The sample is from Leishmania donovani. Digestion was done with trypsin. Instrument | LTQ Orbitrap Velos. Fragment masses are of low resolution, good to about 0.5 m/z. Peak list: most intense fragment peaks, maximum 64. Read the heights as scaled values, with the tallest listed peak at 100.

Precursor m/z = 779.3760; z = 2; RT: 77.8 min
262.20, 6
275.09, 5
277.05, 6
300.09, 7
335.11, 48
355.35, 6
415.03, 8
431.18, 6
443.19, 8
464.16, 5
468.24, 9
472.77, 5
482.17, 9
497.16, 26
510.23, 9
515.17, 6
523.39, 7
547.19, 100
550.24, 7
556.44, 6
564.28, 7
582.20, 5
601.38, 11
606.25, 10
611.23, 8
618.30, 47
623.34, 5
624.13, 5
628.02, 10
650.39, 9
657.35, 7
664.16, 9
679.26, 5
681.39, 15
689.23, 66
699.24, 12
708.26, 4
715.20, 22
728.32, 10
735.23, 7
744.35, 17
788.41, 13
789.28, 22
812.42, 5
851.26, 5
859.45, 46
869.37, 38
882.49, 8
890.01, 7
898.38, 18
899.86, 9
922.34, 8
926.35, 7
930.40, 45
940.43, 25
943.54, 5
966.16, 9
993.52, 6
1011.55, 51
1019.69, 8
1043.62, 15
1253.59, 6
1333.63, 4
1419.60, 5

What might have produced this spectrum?
EQGEAIAAVAAPDC[+57.0215]R, 0.99

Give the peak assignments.
335.11 y2; 547.19 y4; 618.30 y5; 689.23 y6; 788.41 y7; 859.45 y8; 930.40 y9; 1043.62 y10; 715.20 y14++; 515.17 b5; 628.02 b6; 699.24 b7; 869.37 b9; 940.43 b10; 1011.55 b11; 497.16 b5-H2O; 611.23 b6-NH3; 681.39 b7-H2O; 851.26 b9-H2O; 922.34 b10-H2O; 993.52 b11-H2O

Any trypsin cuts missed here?
None were missed.

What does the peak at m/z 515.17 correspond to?
The signal at m/z 515.17 is annotated b5: the first 5 residues (EQGEA), charge 1+.

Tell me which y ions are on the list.
y2, y4, y5, y6, y7, y8, y9, y10 and y14.